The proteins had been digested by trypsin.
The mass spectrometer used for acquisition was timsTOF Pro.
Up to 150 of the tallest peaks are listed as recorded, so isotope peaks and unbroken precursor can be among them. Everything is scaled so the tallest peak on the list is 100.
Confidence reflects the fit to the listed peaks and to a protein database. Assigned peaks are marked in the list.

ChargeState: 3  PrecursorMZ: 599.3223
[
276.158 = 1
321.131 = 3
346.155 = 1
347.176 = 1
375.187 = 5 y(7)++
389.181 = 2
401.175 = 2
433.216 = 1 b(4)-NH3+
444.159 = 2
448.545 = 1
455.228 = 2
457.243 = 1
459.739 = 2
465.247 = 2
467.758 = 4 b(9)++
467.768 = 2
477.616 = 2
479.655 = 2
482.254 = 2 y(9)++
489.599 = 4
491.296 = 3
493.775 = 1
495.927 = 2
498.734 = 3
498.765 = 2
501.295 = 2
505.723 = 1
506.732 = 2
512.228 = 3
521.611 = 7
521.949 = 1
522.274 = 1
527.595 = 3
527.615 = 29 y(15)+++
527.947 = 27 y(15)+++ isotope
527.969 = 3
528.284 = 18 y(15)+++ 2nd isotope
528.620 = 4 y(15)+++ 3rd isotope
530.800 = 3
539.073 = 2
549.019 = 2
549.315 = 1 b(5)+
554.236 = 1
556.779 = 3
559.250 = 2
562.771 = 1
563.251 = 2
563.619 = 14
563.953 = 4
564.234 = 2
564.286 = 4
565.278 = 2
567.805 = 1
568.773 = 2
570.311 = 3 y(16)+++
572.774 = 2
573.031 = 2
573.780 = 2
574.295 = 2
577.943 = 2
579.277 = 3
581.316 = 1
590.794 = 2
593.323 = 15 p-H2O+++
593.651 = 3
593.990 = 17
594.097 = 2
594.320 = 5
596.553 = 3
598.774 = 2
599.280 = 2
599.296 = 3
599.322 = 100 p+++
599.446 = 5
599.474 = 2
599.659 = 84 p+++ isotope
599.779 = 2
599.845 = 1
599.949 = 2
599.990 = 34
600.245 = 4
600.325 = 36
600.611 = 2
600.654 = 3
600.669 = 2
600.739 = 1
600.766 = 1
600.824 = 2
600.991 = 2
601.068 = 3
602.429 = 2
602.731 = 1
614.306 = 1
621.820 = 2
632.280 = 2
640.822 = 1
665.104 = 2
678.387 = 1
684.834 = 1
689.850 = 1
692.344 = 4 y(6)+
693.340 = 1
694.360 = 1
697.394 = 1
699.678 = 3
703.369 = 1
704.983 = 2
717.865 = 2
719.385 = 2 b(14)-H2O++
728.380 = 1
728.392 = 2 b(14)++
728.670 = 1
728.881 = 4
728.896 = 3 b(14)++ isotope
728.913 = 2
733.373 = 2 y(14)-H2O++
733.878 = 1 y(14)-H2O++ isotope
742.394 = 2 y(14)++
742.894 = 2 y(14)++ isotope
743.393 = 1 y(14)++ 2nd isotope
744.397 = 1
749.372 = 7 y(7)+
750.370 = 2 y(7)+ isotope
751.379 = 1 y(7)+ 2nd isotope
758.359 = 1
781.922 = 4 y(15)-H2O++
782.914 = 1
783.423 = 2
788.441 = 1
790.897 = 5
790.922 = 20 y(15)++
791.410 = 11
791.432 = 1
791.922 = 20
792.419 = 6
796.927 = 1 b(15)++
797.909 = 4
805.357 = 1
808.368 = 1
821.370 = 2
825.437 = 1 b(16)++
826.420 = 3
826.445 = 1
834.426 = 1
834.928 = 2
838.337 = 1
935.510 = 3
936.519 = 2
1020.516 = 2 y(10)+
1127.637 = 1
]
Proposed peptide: SKPHVNIGTIGHVDHGK
Probability correct: 99%
Mods: none
Elemental formula: C78H126N26O23
Calculated mass: 1794.9489 Da
Precursor error: -2.1 ppm
Share of listed intensity explained: 48%
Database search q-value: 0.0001